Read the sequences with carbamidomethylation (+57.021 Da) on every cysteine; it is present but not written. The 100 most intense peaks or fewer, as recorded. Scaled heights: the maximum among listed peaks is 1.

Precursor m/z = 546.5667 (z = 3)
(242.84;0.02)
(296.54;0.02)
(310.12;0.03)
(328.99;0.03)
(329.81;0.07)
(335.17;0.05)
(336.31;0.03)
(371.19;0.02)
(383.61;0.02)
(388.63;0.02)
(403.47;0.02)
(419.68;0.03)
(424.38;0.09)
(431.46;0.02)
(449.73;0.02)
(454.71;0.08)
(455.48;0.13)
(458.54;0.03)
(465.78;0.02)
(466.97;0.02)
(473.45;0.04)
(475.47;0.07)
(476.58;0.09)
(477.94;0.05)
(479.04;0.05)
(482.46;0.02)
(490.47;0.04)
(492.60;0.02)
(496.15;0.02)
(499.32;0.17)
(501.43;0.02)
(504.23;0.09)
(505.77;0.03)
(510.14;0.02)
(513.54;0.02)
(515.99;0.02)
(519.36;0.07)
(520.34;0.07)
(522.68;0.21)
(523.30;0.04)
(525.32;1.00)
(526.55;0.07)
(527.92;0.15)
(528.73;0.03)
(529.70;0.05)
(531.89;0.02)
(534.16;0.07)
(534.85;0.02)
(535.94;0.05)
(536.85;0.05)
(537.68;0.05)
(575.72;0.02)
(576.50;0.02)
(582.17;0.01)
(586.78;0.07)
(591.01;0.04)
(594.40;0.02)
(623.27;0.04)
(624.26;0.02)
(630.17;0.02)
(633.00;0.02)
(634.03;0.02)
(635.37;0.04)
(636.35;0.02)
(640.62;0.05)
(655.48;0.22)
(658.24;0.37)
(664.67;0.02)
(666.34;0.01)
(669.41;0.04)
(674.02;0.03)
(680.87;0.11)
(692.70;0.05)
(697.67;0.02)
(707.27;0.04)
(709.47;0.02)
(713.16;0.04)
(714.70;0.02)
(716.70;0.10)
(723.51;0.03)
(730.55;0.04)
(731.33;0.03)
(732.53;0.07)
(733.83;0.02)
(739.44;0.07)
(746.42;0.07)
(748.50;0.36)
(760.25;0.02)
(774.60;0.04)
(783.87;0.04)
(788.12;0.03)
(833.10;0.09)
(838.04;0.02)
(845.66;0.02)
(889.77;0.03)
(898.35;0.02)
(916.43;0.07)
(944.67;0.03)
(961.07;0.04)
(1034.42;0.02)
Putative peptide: AAADHM(ox)YGM(ox)PHNYK
Estimated probability: 0.99
PTMs: oxidation on M6 and oxidation on M9; Calculated monoisotopic mass: 1636.6762 Da; Source protein: NADPH-dependent 2,4-dienoyl-CoA reductase/sulfur reductase-like enzyme (C8U37_10848, A0A2T5IKY5); Organism: Trichococcus patagoniensis; Measured neutral mass: 1636.678 Da
Identified fragments:
310.12  y2
328.99  b4
424.38  y3
499.32  y12³⁺
655.48  y10²⁺
658.24  y5
748.50  y12²⁺
833.10  b8

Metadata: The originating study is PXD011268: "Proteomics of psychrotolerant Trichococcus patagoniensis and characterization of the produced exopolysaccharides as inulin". Organism of origin: Trichococcus patagoniensis. The protein sample was treated with trypsin for digestion. Instrument: LTQ Orbitrap (fragmentation by CID). Fragment masses are of low resolution, good to about 0.5 m/z.